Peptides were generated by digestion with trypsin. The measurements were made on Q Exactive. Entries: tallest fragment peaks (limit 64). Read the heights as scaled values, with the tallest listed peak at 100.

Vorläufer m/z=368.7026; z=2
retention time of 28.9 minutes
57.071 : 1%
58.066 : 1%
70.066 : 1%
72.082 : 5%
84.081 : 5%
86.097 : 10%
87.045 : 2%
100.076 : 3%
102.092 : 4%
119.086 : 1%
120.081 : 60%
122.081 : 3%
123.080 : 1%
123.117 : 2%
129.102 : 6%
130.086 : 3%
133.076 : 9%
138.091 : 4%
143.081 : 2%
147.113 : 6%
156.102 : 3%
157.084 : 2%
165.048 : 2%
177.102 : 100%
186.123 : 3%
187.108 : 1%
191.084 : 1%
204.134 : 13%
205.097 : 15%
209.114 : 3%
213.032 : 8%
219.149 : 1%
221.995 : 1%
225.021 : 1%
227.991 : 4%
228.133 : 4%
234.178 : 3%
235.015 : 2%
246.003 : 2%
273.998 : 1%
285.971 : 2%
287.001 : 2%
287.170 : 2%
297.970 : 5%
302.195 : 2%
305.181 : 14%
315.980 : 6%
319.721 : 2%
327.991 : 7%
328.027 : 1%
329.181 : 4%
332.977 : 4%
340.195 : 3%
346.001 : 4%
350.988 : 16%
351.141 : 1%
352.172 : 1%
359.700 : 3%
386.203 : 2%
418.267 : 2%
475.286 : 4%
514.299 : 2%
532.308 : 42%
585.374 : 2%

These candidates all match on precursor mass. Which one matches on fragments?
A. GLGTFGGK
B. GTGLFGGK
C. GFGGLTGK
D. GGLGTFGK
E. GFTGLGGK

The answer is C. Ion matches (b and y): 5 for A, 4 for B, 8 for C, 5 for D and 5 for E.

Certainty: 99%
Assigned peaks: [(147.113, "y1"), (204.134, "y2"), (305.181, "y3"), (418.267, "y4"), (475.286, "y5"), (532.308, "y6"), (340.195, "y7^2"), (205.097, "b2"), (129.102, "y1-18"), (130.086, "y1-17"), (186.123, "y2-18"), (187.108, "y2-17"), (287.170, "y3-18"), (514.299, "y6-18"), (177.102, "a2"), (359.700, "precursor-18^2"), (228.133, "int GGL"), (329.181, "int GGLT"), (84.081, "imm. K-17"), (86.097, "imm. L/I"), (120.081, "imm. F")]